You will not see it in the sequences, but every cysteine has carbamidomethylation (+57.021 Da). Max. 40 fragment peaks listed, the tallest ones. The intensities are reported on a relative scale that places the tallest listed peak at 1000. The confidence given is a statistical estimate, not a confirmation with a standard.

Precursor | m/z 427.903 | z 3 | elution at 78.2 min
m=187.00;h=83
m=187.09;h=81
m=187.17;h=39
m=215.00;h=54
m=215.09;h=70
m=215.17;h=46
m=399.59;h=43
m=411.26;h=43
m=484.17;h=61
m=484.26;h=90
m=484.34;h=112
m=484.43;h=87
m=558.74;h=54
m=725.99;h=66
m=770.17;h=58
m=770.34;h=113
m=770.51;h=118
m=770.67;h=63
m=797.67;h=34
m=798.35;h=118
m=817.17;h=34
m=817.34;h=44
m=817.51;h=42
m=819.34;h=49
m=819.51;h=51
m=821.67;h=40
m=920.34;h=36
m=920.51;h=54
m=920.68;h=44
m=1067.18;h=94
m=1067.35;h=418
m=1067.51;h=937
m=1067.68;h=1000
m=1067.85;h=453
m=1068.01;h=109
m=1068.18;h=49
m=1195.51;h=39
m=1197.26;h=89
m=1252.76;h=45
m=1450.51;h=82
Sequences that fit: {"DVFGHEIPVLR": 0.85}
PTMs: none | Elemental formula: C59H92N16O16 | Intensity explained: 31% | Cleavages seen: 3 of 10 | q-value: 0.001 | Source protein: Uncharacterized protein (TS59_0589, A0AAE2JTM4) | Order not shown by the fragments: D1-V2, G4-I7, P8-R11
Peak assignments: a(2) = 187.00 | b(2) = 215.09 | b(7)++ = 399.59 | y(4) = 484.34 | a(7) = 770.34 | b(7) = 798.35 | y(8) = 920.51 | y(9) = 1067.68

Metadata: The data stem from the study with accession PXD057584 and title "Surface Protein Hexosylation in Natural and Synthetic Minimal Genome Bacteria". The study covers Mycoplasmoides genitalium G37 and Mycoplasma mycoides subsp. capri str. GM12. Sample details: strain: JCVI-Syn3A; material: membrane-enriched cell fraction; genotype: synthetic minimal genome; medium: SP4 medium with 3 mg/mL maltose; time: stationary phase; extract: trypsin/Lys-C digest, C18 cleanup. The peptides result from digestion with trypsin. Mass spectrometer: LTQ Orbitrap Velos Pro. Fragment tolerance: 0.5 m/z.